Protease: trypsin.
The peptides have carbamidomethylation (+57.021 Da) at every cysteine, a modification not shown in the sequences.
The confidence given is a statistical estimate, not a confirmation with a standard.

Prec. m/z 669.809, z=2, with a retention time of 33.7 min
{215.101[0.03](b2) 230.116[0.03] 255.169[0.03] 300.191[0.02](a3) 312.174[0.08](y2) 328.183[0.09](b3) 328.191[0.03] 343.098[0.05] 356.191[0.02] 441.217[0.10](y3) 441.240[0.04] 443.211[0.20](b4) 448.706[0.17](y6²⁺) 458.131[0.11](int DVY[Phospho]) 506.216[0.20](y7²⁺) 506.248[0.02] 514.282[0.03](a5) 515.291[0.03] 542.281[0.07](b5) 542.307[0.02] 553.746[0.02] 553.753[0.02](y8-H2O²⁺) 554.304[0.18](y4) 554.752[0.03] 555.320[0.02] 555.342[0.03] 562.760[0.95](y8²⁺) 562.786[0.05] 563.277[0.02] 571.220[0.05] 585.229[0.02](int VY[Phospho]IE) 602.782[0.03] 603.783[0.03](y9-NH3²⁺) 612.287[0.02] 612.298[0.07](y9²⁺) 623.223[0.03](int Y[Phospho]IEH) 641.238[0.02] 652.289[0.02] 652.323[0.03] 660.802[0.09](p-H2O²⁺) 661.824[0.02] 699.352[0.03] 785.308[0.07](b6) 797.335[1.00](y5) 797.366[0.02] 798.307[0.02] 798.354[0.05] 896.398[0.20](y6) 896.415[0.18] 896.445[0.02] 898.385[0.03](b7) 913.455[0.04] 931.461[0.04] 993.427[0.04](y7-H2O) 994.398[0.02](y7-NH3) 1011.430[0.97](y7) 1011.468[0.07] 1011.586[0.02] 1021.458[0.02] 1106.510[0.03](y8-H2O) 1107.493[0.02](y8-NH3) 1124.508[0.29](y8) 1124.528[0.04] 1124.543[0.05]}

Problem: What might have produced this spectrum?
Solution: DVLDVY[Phospho]IEHR
Confidence in the match: 99%
Next best: none in contention

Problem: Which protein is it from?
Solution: DNA replication licensing factor MCM7 (MCM7, P33993), residues 97 to 106.

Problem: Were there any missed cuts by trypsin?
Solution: Missed sites: 0.

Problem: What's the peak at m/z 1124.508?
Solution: m/z 1124.508 represents y8, namely the last 8 residues (LDVYIEHR), charge 1+.

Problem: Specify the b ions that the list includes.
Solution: b2, b3, b4, b5, b6 and b7.